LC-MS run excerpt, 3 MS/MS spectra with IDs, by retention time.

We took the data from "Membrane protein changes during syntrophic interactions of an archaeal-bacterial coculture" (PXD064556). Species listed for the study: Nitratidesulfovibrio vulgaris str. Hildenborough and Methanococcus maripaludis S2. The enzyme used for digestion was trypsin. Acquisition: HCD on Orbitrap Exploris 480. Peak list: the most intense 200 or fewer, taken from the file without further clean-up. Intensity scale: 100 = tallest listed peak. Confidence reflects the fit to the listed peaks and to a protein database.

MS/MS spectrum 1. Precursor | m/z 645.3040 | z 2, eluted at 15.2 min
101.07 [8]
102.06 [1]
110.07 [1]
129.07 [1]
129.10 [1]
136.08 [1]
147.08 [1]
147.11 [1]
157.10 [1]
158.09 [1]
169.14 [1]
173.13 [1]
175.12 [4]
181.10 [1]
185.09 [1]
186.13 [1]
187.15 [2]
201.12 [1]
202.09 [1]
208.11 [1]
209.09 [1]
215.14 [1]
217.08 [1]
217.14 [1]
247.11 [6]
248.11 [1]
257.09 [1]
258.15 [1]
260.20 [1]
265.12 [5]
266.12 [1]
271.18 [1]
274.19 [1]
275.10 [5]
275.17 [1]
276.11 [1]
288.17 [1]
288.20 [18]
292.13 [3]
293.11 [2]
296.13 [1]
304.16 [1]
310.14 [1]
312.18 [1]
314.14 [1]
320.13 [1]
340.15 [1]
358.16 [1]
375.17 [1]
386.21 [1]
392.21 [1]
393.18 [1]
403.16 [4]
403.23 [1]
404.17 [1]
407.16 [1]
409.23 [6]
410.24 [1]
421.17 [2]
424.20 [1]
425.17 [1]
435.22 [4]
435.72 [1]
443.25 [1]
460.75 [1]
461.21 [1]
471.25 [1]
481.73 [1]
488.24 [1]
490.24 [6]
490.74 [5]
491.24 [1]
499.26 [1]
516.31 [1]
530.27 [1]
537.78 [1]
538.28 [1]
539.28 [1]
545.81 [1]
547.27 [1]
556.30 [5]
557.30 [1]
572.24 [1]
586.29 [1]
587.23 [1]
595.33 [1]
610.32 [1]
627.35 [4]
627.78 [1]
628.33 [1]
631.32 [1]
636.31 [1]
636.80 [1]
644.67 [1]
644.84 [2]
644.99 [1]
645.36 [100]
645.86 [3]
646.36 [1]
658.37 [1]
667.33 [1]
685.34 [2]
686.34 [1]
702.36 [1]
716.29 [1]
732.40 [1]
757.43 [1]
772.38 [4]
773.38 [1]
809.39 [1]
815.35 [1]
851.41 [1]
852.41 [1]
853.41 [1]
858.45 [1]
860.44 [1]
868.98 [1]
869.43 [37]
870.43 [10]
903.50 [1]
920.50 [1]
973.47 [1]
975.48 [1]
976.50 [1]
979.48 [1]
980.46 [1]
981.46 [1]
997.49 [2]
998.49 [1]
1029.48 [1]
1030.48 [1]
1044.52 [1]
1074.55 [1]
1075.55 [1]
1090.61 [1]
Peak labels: 175.12 is y1 +R, 312.18 is y2 +H, 409.23 is y3 +P, 556.30 is y4 +F, 685.34 is y5 +E, 772.38 is y6 +S, 869.43 is y7 +P, 435.22 is y7 2+, 997.49 is y8 +Q, 293.11 is b2 +EY, 421.17 is b3 +Q, 158.09 is y1-NH3, 392.21 is y3-NH3, 539.28 is y4-NH3, 667.33 is y5-H2O, 851.41 is y7-H2O, 852.41 is y7-NH3, 979.48 is y8-H2O, 980.46 is y8-NH3, 490.24 is y8-H2O 2+, 490.74 is y8-NH3 2+, 275.10 is b2-H2O, 403.16 is b3-H2O, 716.29 is b6-H2O, 102.06 is a1, 265.12 is a2, 393.18 is a3, 157.10 is PS-CO internal, 185.09 is PS internal, 217.08 is SE internal, 292.13 is YQ internal, 296.13 is PSE-H2O internal, 314.14 is PSE internal, 461.21 is PSEF internal, 101.07 is imm(Q), 110.07 is imm(H), 136.08 is imm(Y), 266.12 is a2 iso1, 276.11 is b2-H2O iso1, 404.17 is b3-H2O iso1, 410.24 is y3 iso1, 435.72 is y7 2+ iso1, 491.24 is y8-NH3 2+ iso1, 557.30 is y4 iso1, 686.34 is y5 iso1, 773.38 is y6 iso1, 853.41 is y7-NH3 iso1, 870.43 is y7 iso1, 981.46 is y8-NH3 iso1, 998.49 is y8 iso1
Rank 1: EYQPSEFPHR
Match confidence: 99%
Explained intensity: 43%
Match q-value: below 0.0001
Protein: High-molecular-weight cytochrome c (hmcA, P24092)

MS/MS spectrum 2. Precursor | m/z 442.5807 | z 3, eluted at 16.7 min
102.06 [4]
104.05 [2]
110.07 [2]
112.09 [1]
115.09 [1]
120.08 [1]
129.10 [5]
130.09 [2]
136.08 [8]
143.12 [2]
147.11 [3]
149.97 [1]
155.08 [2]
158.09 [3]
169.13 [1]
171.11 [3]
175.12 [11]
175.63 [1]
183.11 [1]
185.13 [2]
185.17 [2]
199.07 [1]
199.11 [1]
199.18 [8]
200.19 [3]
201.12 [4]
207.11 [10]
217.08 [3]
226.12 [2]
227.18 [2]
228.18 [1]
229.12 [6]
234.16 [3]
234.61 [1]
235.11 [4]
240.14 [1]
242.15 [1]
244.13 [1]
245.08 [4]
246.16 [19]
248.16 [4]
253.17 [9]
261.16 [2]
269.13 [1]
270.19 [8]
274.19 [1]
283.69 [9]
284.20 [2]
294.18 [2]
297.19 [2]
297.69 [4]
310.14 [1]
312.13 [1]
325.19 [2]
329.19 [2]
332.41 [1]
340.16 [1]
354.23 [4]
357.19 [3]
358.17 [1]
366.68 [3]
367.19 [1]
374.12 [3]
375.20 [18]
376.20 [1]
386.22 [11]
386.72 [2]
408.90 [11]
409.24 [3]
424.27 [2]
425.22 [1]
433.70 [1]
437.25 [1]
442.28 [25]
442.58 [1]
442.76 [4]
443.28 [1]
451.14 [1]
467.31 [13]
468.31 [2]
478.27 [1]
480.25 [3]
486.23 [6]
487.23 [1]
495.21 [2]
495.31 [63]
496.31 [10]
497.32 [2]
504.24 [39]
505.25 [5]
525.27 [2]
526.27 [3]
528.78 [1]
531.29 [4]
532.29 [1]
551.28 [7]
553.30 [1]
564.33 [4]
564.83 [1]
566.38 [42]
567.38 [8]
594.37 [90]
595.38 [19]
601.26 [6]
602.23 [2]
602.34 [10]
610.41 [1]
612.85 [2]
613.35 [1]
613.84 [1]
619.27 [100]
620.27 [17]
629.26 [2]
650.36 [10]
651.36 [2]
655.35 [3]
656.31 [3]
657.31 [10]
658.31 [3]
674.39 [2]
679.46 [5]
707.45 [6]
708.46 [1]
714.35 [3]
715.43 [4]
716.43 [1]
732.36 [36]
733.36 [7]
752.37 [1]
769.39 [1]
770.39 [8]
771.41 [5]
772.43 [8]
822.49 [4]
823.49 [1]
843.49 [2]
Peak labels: 175.12 is y1 +R, 246.16 is y2 +A, 375.20 is y3 +E, 504.24 is y4 +E, 619.27 is y5 +D, 310.14 is y5 2+, 732.36 is y6 +L, 366.68 is y6 2+, 480.25 is y9 2+ +GAV, 528.78 is y10 2+ +P, 270.19 is b2 +LR, 424.27 is b4 +PG, 495.31 is b5 +A, 248.16 is b5 2+, 594.37 is b6 +V, 297.69 is b6 2+, 707.45 is b7 +L, 354.23 is b7 2+, 822.49 is b8 +D, 158.09 is y1-NH3, 357.19 is y3-H2O, 358.17 is y3-NH3, 486.23 is y4-H2O, 601.26 is y5-H2O, 714.35 is y6-H2O, 253.17 is b2-NH3, 467.31 is a5, 566.38 is a6, 679.46 is a7, 442.58 is precursor 3+, 143.12 is AV-CO internal, 155.08 is PG internal, 171.11 is AV internal, 201.12 is LD-CO internal, 217.08 is DE-CO internal, 226.12 is PGA internal, 229.12 is LD internal, 245.08 is DE internal, 325.19 is PGAV internal, 374.12 is DEE internal, 553.30 is PGAVLD internal, 102.06 is imm(E), 112.09 is imm(R-NH3), 367.19 is y6 2+ iso1, 376.20 is y3 iso1, 468.31 is a5 iso1, 496.31 is b5 iso1, 505.25 is y4 iso1, 567.38 is a6 iso1, 595.38 is b6 iso1, 620.27 is y5 iso1, 708.46 is b7 iso1, 733.36 is y6 iso1, 823.49 is b8 iso1
Rank 1: LRPGAVLDEEAR
Match confidence: 99%
Explained intensity: 70%
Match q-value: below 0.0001
Protein: Bifunctional protein GlmU (glmU, Q728D5)

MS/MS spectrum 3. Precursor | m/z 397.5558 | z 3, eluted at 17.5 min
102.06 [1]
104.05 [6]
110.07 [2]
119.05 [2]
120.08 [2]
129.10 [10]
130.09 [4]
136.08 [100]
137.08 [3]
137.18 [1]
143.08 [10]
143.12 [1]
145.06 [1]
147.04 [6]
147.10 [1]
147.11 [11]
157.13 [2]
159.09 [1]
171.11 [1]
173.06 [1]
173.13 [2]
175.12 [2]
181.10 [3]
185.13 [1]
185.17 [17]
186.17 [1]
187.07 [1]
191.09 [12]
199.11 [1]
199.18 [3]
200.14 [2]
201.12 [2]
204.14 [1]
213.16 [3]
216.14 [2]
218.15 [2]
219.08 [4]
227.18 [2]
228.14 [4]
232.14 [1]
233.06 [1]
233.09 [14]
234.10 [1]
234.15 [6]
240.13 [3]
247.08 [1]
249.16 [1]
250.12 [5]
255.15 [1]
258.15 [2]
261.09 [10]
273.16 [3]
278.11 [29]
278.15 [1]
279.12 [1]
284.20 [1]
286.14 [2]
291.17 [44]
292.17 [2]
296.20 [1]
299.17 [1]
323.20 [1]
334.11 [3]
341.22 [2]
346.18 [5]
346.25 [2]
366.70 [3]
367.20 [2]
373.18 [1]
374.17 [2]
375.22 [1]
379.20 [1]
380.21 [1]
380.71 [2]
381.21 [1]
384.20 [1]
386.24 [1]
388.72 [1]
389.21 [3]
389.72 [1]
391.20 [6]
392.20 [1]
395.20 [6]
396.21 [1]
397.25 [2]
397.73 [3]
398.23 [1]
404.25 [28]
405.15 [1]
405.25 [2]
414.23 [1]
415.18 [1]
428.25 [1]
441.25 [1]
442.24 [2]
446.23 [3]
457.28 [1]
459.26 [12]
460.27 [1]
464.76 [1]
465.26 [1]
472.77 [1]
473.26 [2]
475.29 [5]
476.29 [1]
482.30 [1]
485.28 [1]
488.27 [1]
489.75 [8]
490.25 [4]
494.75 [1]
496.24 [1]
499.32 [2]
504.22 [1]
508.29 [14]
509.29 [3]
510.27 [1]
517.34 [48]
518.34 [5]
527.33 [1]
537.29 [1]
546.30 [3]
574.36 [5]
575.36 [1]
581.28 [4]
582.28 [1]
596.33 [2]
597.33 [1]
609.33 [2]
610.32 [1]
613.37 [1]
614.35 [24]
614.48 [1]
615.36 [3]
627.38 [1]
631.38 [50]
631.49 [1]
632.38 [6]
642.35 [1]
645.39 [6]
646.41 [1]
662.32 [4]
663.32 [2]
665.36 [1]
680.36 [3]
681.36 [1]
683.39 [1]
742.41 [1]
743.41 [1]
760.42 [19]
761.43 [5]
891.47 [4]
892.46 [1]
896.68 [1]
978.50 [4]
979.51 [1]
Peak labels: 147.11 is y1 +K, 218.15 is y2 +A, 346.25 is y3 +K, 475.29 is y4 +E, 574.36 is y5 +V, 645.39 is y6 +A, 323.20 is y6 2+, 760.42 is y7 +D, 380.71 is y7 2+, 891.47 is y8 +M, 446.23 is y8 2+, 978.50 is y9 +S, 489.75 is y9 2+, 546.30 is y10 2+ +L, 213.16 is b2 +VL, 129.10 is y1-H2O, 130.09 is y1-NH3, 200.14 is y2-H2O, 201.12 is y2-NH3, 457.28 is y4-H2O, 627.38 is y6-H2O, 742.41 is y7-H2O, 537.29 is y10-H2O 2+, 185.17 is a2, 102.06 is imm(E), 104.05 is imm(M), 186.17 is a2 iso1, 476.29 is y4 iso1, 490.25 is y9 2+ iso1, 575.36 is y5 iso1, 743.41 is y7-H2O iso1, 761.43 is y7 iso1, 892.46 is y8 iso1, 979.51 is y9 iso1
Rank 1: VLSMDAVEKAK
Match confidence: 99%
Explained intensity: 19%
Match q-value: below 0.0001
Protein: Transketolase (tkt, Q728S3)
Probably co-isolated: YNLIGSK, 2+, precursor 397.73. Ions: 234.15 is y2, 278.11 is b2, 291.17 is y3, 391.20 is b3, 404.25 is y4, 517.34 is y5, 631.38 is y6